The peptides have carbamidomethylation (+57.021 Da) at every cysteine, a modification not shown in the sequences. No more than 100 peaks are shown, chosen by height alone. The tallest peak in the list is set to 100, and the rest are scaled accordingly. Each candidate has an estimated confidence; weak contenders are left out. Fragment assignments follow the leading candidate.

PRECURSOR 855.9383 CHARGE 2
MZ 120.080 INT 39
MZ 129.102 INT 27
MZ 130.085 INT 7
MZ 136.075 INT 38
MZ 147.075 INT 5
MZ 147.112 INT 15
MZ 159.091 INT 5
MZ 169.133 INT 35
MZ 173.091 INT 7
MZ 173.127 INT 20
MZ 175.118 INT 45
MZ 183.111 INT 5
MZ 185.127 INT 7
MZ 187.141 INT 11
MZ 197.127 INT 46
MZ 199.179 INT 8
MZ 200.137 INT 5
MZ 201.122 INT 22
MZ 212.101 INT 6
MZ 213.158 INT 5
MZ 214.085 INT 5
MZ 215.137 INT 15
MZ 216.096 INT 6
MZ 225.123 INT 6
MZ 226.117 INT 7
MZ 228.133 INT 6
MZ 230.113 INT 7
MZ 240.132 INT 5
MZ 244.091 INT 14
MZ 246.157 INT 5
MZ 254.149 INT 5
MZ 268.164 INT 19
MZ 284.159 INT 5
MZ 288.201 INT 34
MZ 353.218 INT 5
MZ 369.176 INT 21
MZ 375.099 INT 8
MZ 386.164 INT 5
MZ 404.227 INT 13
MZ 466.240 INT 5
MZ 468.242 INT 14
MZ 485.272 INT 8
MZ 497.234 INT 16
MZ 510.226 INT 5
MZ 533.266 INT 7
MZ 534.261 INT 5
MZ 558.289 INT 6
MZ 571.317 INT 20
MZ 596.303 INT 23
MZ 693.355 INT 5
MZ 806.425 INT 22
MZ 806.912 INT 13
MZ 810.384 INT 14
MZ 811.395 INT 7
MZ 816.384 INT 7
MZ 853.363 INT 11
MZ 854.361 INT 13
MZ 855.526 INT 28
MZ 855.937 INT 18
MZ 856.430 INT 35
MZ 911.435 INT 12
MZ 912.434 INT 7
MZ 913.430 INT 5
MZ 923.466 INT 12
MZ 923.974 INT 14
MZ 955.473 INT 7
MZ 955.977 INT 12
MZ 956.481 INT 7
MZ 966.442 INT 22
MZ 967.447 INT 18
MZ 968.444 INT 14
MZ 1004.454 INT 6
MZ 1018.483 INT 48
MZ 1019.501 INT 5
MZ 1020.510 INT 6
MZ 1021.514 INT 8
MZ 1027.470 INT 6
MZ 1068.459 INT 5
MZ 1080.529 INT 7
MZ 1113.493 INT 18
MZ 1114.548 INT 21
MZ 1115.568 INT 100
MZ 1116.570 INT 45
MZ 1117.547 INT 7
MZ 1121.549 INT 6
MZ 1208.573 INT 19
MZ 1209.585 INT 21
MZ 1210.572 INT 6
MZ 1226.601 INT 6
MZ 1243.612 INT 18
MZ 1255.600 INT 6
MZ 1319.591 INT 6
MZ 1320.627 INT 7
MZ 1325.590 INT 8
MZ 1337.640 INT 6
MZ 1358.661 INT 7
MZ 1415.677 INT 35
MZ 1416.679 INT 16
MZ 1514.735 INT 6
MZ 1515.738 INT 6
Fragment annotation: 175.118 y1 +R; 288.201 y2 +I; 806.425 y6; 1115.568 y9 +PPD; 558.289 y9 2+; 1243.612 y10 +Q; 1358.661 y11 +D; 1415.677 y12 +G; 1514.735 y13 +V; 197.127 b2 +VP; 353.218 b4 +VG; 468.242 b5 +D; 596.303 b6 +Q; 693.355 b7 +P; 1226.601 y10-NH3; 169.133 a2; 855.937 p 2+; 254.149 int. PVG; 369.176 int. PVGD; 497.234 int. PVGDQ; 120.080 imm F; 1116.570 y9 13C; 1416.679 y12 13C; 1515.738 y13 13C
Shortlist:
#1 VPVGDQPPDIEFQ[Deamidated]IR: 0.95
Modified residues: deamidation on Q13; Theoretical neutral mass: 1709.8625 Da; Bonds covered: 9 of 14; Protein match: Dynamin-1 (Dnm1, P39053); Position in protein: 143-157; Neutral mass: 1709.862 Da; Order not fixed by the main ion series: V1-P2, P8-D9, I10-Q13

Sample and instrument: Sample from Mus musculus. Sample conditions: treatment: proximity labeling with Lamp1 bait. The digestion used trypsin. Instrument: Q Exactive; fragmentation: HCD.